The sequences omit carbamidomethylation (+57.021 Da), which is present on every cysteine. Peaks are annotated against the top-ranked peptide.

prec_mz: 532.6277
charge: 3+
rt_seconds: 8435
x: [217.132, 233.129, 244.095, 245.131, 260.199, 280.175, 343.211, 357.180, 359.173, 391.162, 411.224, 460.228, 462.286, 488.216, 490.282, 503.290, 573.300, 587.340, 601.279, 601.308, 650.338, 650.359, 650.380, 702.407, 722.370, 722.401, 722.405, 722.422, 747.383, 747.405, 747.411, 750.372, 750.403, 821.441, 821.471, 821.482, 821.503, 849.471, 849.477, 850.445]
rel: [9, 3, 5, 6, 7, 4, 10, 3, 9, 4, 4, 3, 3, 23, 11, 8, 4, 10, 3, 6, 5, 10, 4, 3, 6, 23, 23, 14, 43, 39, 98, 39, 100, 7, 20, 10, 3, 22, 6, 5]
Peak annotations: 260.199 y2 | 503.290 y4 | 650.359 y5 | 747.405 y6 | 343.211 b3 | 490.282 b4 | 587.340 b5 | 750.403 b6 | 849.471 b7 | 462.286 a4 | 722.405 a6 | 821.471 a7 | 357.180 int. NEL | 359.173 int. PFN | 391.162 int. FNE | 488.216 int. PFNE | 601.308 int. PFNEL
ID: SVRFPYVPFNELK (confidence 0.99)
PTMs: none
Chemical formula: C77H114N18O19
Monoisotopic mass: 1594.8508 Da
Bonds covered: 8 of 12
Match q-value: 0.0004
Source protein: Mucin-5B-like (LOC121393064, A0A1L8GD65)
Position in protein: 74-86
Precursor neutral mass: 1594.861 Da

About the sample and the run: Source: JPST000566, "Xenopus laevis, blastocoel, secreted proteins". Sample from Xenopus laevis. The proteins underwent trypsin digestion.